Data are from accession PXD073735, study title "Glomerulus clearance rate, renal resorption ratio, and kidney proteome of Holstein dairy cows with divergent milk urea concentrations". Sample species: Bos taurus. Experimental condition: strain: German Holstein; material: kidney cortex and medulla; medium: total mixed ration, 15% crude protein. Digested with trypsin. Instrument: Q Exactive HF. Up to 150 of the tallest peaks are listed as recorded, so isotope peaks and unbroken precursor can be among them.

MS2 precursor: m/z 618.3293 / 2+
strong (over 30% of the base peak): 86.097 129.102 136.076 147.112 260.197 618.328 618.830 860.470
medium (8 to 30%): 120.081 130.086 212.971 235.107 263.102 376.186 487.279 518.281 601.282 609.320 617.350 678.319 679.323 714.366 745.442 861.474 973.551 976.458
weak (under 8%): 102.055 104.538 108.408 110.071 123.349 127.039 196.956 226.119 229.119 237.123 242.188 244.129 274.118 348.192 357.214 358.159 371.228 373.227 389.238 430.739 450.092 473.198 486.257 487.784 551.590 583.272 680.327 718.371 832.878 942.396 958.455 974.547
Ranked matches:
* KDIEFLDDIK, 99%
Molecular formula: C56H90N12O19 | Mass error: -0.4 ppm | Explained intensity: 56% | From protein: tRNA pseudouridine synthase Pus10 (PUS10, F1MRD5) | Position in protein: 438-447 | Organism: Bos taurus
Ion assignments: 86.097 immonium L/I, 102.055 immonium E, 120.081 immonium F, 129.102 y1-H2O, 130.086 y1-NH3, 147.112 y1, 226.119 b2-H2O, 229.119 DI internal, 242.188 y2-H2O, 244.129 b2, 260.197 y2, 357.214 b3, 358.159 DIE internal, 376.186 FLD internal, 486.257 b4, 609.320 precursor-H2O(2+), 618.328 precursor(2+), 618.830 precursor(2+) M+1, 958.455 b8-H2O, 976.458 b8